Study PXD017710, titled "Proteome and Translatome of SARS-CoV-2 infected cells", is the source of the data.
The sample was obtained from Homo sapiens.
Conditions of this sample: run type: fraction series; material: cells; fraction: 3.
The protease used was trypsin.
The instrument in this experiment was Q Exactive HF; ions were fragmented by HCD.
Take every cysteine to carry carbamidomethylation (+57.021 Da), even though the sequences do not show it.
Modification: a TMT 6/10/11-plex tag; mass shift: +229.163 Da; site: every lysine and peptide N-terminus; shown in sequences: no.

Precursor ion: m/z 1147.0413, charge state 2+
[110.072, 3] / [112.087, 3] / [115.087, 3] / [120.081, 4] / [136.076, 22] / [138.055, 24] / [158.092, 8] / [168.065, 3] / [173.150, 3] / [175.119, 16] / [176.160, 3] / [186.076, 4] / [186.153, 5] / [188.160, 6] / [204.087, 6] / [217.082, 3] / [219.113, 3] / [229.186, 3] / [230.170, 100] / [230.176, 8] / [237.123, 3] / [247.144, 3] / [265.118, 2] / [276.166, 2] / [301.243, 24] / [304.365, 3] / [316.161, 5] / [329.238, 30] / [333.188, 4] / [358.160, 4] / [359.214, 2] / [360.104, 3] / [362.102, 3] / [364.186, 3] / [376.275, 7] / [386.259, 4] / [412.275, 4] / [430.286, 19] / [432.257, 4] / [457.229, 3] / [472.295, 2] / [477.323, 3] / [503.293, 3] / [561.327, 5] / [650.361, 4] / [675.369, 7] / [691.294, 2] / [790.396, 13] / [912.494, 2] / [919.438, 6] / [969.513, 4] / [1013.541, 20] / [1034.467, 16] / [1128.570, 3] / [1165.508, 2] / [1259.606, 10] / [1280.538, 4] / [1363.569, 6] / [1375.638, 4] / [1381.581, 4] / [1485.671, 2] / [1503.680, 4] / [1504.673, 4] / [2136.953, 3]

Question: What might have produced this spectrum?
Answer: VTMNDEDMDTYVFAVGTR
How sure: almost certain

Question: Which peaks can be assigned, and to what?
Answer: 112.087 R-17 immonium, 120.081 F immonium, 136.076 Y immonium, 158.092 y1-17, 175.119 y1, 217.082 internal DT, 219.113 internal FA, 230.170 cleaved tag, 237.123 internal TY-28, 247.144 internal VF, 265.118 internal TY, 276.166 y2, 301.243 a1, 316.161 y3-17, 329.238 b1, 333.188 y3, 360.104 internal DED, 362.102 internal DMD, 364.186 internal TYV, 412.275 b2-18, 430.286 b2, 432.257 y4, 503.293 y5, 561.327 b3, 650.361 y6, 675.369 b4, 790.396 b5, 912.494 y8, 919.438 b6, 1013.541 y9, 1034.467 b7, 1128.570 y10, 1165.508 b8, 1259.606 y11, 1280.538 b9, 1363.569 b10-18, 1381.581 b10, 1485.671 y13-18, 1503.680 y13, 1504.673 y13 isotope

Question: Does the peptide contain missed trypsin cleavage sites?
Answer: No.

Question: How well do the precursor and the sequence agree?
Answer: Theoretical m/z = 1147.0375, thus error = +3.3 ppm.

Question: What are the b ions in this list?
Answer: b1, b2, b3, b4, b5, b6, b7, b8, b9 and b10.

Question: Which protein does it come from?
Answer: PAT complex subunit CCDC47 (CCDC47, Q96A33), residues 249 to 266.